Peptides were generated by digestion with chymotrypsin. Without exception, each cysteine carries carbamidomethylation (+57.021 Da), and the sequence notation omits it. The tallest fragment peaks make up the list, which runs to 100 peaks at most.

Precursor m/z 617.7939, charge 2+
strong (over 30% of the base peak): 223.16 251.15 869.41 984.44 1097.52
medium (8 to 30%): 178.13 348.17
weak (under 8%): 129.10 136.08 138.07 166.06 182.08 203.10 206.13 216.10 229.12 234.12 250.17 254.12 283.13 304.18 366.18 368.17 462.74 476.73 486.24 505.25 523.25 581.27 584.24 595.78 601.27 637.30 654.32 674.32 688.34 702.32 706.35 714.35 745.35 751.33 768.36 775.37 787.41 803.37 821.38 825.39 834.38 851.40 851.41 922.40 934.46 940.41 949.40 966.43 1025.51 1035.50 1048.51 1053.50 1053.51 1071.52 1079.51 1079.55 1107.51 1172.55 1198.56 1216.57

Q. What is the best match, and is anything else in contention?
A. HLDTNNRTTY
Estimated probability: 99%

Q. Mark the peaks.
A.
| m/z | ion |
|---|---|
| 136.08 | immonium Y |
| 182.08 | y1 |
| 203.10 | internal-TT |
| 216.10 | internal-TN |
| 223.16 | a2 |
| 229.12 | internal-LD |
| 251.15 | b2 |
| 283.13 | y2 |
| 348.17 | b3-H2O |
| 366.18 | b3 |
| 476.73 | b8^2 |
| 486.24 | internal-TNNR |
| 523.25 | y4-NH3 |
| 581.27 | b5 |
| 637.30 | y5-NH3 |
| 654.32 | y5 |
| 751.33 | y6-NH3 |
| 768.36 | y6 |
| 834.38 | b7-NH3 |
| 851.40 | y7-H2O |
| 851.41 | b7 |
| 869.41 | y7 |
| 966.43 | y8-H2O |
| 984.44 | y8 |
| 1025.51 | a9 |
| 1035.50 | b9-H2O |
| 1053.51 | b9 |
| 1079.51 | y9-H2O |
| 1097.52 | y9 |